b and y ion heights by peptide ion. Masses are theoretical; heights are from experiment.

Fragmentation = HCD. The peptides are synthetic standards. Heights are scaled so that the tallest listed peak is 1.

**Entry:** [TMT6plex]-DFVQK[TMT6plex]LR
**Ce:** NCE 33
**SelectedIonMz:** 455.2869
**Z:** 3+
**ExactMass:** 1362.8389
538.8289;1.00 (b5(2+))
175.1190;0.89 (y1)
510.3318;0.76 (y6(2+))
492.2656;0.64 (b2)
595.3709;0.57 (b6(2+))
345.1971;0.52 (b1)
591.3340;0.34 (b3)
719.3926;0.09 (b4)
436.7976;0.08 (y5(2+))
387.2634;0.07 (y4(2+))
288.2030;0.05 (y2)
323.2341;0.04 (y3(2+))
773.5195;0.03 (y4)

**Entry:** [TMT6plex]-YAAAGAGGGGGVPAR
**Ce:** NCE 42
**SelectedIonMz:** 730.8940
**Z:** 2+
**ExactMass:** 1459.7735
393.2336;1.00 (b1)
175.1190;0.87 (y1)
464.2707;0.74 (b2)
343.2088;0.56 (y3)
535.3077;0.49 (b3)
663.3663;0.23 (b5)
1019.5108;0.23 (b11)
1068.5544;0.23 (y14)
606.3448;0.22 (b4)
855.4431;0.18 (y11)
997.5174;0.18 (y13)
926.4802;0.17 (y12)
734.4034;0.13 (b6)
727.3846;0.11 (y9)
962.4893;0.09 (b10)
791.4249;0.06 (b7)
798.4217;0.06 (y10)
428.2252;0.05 (y11(2+))
442.2773;0.05 (y4)
499.2987;0.05 (y5)
670.3631;0.05 (y8)
1118.5792;0.05 (b12)
246.1561;0.04 (y2)
613.3416;0.04 (y7)
848.4464;0.04 (b8)
905.4678;0.04 (b9)

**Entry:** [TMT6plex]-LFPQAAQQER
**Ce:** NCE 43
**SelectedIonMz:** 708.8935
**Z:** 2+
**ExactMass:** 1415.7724
343.2543;1.00 (b1)
490.3227;0.60 (b2)
175.1190;0.47 (y1)
927.4643;0.33 (y8)
715.4340;0.17 (b4)
1074.5327;0.13 (y9)
786.4711;0.12 (b5)
702.3529;0.10 (y6)
432.2201;0.07 (y3)
631.3158;0.07 (y5)
304.1616;0.06 (y2)
857.5082;0.06 (b6)
560.2787;0.05 (y4)
830.4115;0.05 (y7)
587.3754;0.03 (b3)
464.2358;0.02 (y8(2+))
985.5668;0.02 (b7)

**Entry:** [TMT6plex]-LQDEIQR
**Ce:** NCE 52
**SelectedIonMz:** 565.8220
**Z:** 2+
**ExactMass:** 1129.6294
175.1190;1.00 (y1)
586.3398;0.85 (b3)
343.2543;0.44 (b1)
471.3128;0.25 (b2)
545.3042;0.18 (y4)
715.3824;0.17 (b4)
416.2616;0.16 (y3)
303.1775;0.14 (y2)
660.3311;0.02 (y5)
788.3897;0.01 (y6)

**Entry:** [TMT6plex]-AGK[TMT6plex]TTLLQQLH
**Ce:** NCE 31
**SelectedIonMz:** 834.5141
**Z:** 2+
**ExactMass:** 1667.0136
700.4373;1.00 (b9(2+))
756.9793;0.69 (b10(2+))
156.0768;0.34 (y1)
636.4080;0.31 (b8(2+))
269.1608;0.13 (y2)
572.3787;0.11 (b7(2+))
1399.8673;0.10 (b9)
1271.8087;0.09 (b8)
1512.9514;0.09 (b10)
1143.7501;0.08 (b7)
1030.6661;0.07 (b6)
515.8367;0.06 (b6(2+))
397.2194;0.04 (y3)
525.2780;0.03 (y4)
638.3621;0.03 (y5)
715.4867;0.03 (b3)
917.5820;0.03 (b5)
301.2073;0.02 (b1)
816.5344;0.02 (b4)
459.2946;0.01 (b5(2+))
684.4141;0.01 (y10(2+))

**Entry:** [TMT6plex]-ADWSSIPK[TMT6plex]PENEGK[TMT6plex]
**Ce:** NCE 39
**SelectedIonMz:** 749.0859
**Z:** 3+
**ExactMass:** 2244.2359
902.4781;1.00 (y6)
416.2343;0.93 (b2)
678.8980;0.93 (y8(2+))
776.3776;0.64 (b5)
672.3898;0.50 (b8(2+))
889.4617;0.39 (b6)
433.2972;0.36 (y2)
676.3827;0.25 (y4)
689.3456;0.25 (b4)
301.2073;0.23 (b1)
1356.7887;0.18 (y8)
602.3136;0.16 (b3)
915.5117;0.14 (y12(2+))
562.3398;0.11 (y3)
376.2757;0.09 (y1)
735.4401;0.09 (y9(2+))
785.4375;0.09 (b10(2+))
822.4720;0.09 (y11(2+))
778.9561;0.07 (y10(2+))
805.4253;0.07 (y5)
906.9803;0.07 (b12(2+))
630.3716;0.05 (y7(2+))
842.4590;0.05 (b11(2+))
1259.7360;0.05 (y7)
451.7427;0.02 (y6(2+))
935.4910;0.02 (b13(2+))
973.0252;0.02 (y13(2+))

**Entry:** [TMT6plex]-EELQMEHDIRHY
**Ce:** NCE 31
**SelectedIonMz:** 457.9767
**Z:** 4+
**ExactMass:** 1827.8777
488.2554;1.00 (b2)
359.2128;0.28 (b1)
601.3395;0.27 (b3)
420.7092;0.23 (y6(2+))
703.3522;0.23 (y5)
588.3253;0.21 (y4)
550.7507;0.19 (y8(2+))
294.6663;0.11 (y4(2+))
840.4111;0.10 (y6)
475.2412;0.08 (y3)
729.3980;0.08 (b4)
319.1401;0.07 (y2)
485.2305;0.06 (y7(2+))
969.4537;0.06 (y7)
614.7800;0.04 (y9(2+))
621.2871;0.04 (b8(2+))
182.0812;0.03 (y1)
860.4385;0.02 (b5)
989.4811;0.02 (b6)

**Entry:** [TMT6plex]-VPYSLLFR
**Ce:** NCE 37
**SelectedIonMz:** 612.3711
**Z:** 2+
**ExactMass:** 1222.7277
895.5036;1.00 (y7)
329.2386;0.63 (b1)
175.1190;0.24 (y1)
789.4708;0.20 (b5)
676.3867;0.16 (b4)
902.5549;0.13 (b6)
635.3875;0.05 (y5)
798.4509;0.05 (y6)
1049.6233;0.05 (b7)
322.1874;0.04 (y2)
589.3547;0.04 (b3)
435.2714;0.03 (y3)
548.3555;0.02 (y4)

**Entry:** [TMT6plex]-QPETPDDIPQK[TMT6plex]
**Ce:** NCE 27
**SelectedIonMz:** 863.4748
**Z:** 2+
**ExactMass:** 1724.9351
358.2288;1.00 (b1)
601.3871;0.59 (y3)
714.4711;0.35 (y4)
685.3718;0.23 (b4)
1012.4785;0.23 (b7)
1368.7208;0.22 (y10)
684.8641;0.13 (y10(2+))
829.4981;0.13 (y5)
1041.5778;0.13 (y7)
376.2757;0.12 (y1)
584.3242;0.12 (b3)
1125.5625;0.11 (b8)
897.4515;0.09 (b6)
1142.6255;0.05 (y8)
504.3343;0.02 (y2)
521.2925;0.02 (y7(2+))
571.8163;0.02 (y8(2+))
1350.6738;0.02 (b10)
455.2816;0.01 (b2)